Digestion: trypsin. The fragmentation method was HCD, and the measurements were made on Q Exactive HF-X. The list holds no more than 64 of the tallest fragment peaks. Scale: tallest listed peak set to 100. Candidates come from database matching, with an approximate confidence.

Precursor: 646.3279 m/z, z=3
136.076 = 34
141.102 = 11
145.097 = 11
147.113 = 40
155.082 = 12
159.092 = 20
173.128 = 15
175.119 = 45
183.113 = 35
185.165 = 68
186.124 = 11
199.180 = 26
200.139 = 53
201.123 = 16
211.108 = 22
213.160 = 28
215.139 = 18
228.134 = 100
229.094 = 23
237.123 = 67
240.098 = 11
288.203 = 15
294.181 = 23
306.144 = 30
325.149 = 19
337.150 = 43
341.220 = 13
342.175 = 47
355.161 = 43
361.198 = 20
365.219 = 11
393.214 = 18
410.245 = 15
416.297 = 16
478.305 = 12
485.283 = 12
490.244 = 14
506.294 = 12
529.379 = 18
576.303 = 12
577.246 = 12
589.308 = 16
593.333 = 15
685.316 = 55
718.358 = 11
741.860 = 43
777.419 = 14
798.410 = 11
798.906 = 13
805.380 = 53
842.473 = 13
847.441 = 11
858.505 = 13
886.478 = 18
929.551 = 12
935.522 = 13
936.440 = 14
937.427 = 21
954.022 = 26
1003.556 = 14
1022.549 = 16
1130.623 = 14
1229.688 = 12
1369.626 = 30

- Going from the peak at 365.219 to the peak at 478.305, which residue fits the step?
  Measured gap 113.086 versus residue mass 113.084: a match to leucine or isoleucine (L/I).

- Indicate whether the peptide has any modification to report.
  None.

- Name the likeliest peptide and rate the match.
    LNNLICDESDVKDLAFK	99%

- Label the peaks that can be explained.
  147.113,y1+
294.181,y2+
365.219,y3+
183.113,y3++
478.305,y4+
593.333,y5+
935.522,y8+
1022.549,y9+
576.303,y10++
1369.626,y12+
685.316,y12++
741.860,y13++
798.410,y14++
228.134,b2+
342.175,b3+
211.108,b2-NH3+
325.149,b3-NH3+
200.139,a2+
341.220,internal NLI
798.906,y14++ isotope

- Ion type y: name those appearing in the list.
  y1, y2, y3, y4, y5, y8, y9, y10, y12, y13 and y14.

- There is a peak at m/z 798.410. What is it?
  Peak m/z 798.410 -> y14++: the last 14 residues (LICDESDVKDLAFK), charge 2+.

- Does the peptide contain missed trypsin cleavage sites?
  Yes; the enzyme missed 1, after K12.

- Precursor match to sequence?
  m/z calculated: 646.3277. Resulting error: +0.4 ppm.